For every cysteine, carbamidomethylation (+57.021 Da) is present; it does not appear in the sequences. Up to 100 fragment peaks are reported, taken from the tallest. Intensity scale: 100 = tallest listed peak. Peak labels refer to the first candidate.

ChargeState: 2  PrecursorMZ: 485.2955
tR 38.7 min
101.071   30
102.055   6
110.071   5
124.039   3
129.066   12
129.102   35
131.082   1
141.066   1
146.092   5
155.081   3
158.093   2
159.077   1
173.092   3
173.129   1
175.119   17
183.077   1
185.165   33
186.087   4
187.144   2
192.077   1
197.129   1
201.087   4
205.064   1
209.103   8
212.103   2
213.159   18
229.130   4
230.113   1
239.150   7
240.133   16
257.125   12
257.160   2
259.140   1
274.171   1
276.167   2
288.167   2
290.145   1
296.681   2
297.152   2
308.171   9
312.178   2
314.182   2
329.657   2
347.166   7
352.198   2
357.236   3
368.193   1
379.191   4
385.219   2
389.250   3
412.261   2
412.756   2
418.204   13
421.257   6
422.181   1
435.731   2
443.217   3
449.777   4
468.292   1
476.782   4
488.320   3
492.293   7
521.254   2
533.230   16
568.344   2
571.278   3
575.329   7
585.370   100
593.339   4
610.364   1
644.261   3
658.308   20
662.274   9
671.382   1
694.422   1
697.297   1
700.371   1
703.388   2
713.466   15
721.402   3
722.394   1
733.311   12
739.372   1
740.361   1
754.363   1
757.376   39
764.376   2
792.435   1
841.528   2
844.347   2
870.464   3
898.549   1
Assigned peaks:
y1: 175.119
y2: 276.167
y3: 389.250
y4: 488.320
y5: 585.370
y6: 713.466
y6²⁺: 357.236
y7: 841.528
y8: 898.549
y8²⁺: 449.777
b2: 129.066
b3: 257.125
b4: 385.219
b7: 694.422
y1-NH3: 158.093
y2-NH3: 259.140
y5-NH3: 568.344
y7-H2O²⁺: 412.261
y7-NH3²⁺: 412.756
b4-NH3: 368.193
a2: 101.071
a3: 229.130
precursor-NH3²⁺: 476.782
int(GQK): 314.182
Peptide call: AGQKPVITR - confident
Mods: none | Monoisotopic mass: 968.5767 Da | Mass error: -0.3 ppm | Explained intensity: 38% | Observed mass: 968.576 Da | Specificity: one end was not made by the enzyme | Residues the ladder does not order: none

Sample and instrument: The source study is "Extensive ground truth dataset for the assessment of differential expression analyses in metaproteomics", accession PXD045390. Cleaved with trypsin. Instrument = Orbitrap Exploris 480; fragmentation = HCD.